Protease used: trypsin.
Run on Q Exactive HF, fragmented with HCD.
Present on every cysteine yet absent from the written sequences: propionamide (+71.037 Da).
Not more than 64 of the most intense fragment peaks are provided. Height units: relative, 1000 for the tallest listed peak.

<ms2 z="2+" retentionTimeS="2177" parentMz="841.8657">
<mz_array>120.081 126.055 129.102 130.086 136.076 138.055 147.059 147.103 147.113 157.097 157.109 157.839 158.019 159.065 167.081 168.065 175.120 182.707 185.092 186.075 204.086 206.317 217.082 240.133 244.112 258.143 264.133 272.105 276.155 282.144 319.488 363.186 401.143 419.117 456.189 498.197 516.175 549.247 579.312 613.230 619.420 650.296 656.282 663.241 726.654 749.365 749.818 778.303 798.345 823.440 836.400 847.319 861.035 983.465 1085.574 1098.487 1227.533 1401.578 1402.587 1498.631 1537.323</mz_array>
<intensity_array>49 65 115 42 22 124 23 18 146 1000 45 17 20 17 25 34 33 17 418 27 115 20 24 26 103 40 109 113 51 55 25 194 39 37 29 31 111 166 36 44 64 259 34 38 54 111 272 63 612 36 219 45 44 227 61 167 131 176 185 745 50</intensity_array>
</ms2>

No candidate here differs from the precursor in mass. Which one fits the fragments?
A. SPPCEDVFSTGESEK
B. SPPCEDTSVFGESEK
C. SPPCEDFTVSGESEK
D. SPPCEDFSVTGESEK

SPPCEDFSVTGESEK, candidate D.

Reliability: 99%
Matched peaks:
120.081	imm F
129.102	y1-H2O
130.086	y1-NH3
147.113	y1
157.097	a2
167.081	b2-H2O
185.092	b2
217.082	internal ES
244.112	internal PC-CO
258.143	y2-H2O
264.133	b3-H2O
272.105	internal PC
276.155	y2
282.144	b3
363.186	y3
456.189	b4
498.197	internal PPCE
516.175	internal PCED
549.247	y5
613.230	internal PPCED
650.296	y6
663.241	internal PCEDF
749.365	y7
749.818	y13²⁺
798.345	y14²⁺
836.400	y8
847.319	b7
983.465	y9
1098.487	y10
1227.533	y11
1401.578	y12
1402.587	y12 isotope
1498.631	y13